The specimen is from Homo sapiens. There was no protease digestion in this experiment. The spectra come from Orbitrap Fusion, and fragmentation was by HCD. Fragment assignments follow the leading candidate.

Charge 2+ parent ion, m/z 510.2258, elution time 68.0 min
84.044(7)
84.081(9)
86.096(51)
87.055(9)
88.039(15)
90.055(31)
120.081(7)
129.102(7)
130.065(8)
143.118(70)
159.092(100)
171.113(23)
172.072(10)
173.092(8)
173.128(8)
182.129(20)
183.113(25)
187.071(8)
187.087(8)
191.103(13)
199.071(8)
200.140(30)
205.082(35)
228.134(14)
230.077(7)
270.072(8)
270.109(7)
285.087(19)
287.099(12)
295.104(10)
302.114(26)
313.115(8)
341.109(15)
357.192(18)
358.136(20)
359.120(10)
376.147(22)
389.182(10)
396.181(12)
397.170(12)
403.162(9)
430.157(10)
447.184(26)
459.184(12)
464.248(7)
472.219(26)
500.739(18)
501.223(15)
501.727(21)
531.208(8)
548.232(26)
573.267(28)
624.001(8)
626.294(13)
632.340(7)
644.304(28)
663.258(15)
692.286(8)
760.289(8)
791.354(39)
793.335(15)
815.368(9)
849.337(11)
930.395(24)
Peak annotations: y1 +A at 90.055; y2 +D at 205.082; y4 +GN at 376.147; y5 +A at 447.184; y6 +T at 548.232; y7 +D at 663.258; y8 +W at 849.337; b2 +GL at 171.113; b3 +W at 357.192; b4 +D at 472.219; b5 +T at 573.267; b6 +A at 644.304; b8 +GN at 815.368; b9 +D at 930.395; y2-H2O at 187.071; y4-H2O at 358.136; y4-NH3 at 359.120; y5-NH3 at 430.157; y6-NH3 at 531.208; b6-H2O at 626.294; a2 at 143.118; prec-H2O²⁺ at 501.223; GN internal at 172.072; TA internal at 173.092; ND internal at 230.077; GND internal at 287.099; WD internal at 302.114; WDT internal at 403.162; imm(L/I) at 86.096; imm(N) at 87.055; imm(D) at 88.039; imm(W) at 159.092
Putative peptide: GLWDTAGNDA
Est. probability: 99%
Elemental formula: C43H62N12O17 | Mass error: +1.4 ppm | Intensity explained: 64% | Backbone bonds with an ion: 7 of 9 | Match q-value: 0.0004 | Observed mass: 1018.437 Da | Order not fixed by the main ion series: G1-L2, G7-N8